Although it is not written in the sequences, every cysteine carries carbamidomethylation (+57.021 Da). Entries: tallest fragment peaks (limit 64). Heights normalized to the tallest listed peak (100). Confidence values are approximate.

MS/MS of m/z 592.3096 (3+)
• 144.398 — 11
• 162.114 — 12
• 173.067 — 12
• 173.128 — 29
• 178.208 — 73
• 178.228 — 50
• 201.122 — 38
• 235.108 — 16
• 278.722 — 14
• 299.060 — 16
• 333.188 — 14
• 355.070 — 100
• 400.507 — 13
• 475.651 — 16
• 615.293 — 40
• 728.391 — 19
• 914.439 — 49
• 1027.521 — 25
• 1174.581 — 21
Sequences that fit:
- ISSAK[GG]FLGELYNYR - 90%
Mods: a diglycine remnant of ubiquitin on K5
Calculated mass: 1773.9050 Da
Mass error: +1.1 ppm
Bonds covered: 5 of 13
Annotated peaks: y7 914.439, y4 615.293, b2 201.122, a2 173.128, y8 1027.521, y9 1174.581

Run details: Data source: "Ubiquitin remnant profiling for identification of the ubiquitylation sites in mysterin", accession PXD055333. The sample under study is from Homo sapiens. Experimental condition: strain: HEK293T; material: cells; genotype: mysterin RING finger and ATPase mutant (H4014N/K2426A/K2775A) overexpression; extract: K-ε-GG ubiquitin remnant peptide enrichment. Peptides were generated by digestion with trypsin. Instrument and fragmentation method: Orbitrap Fusion Lumos, HCD.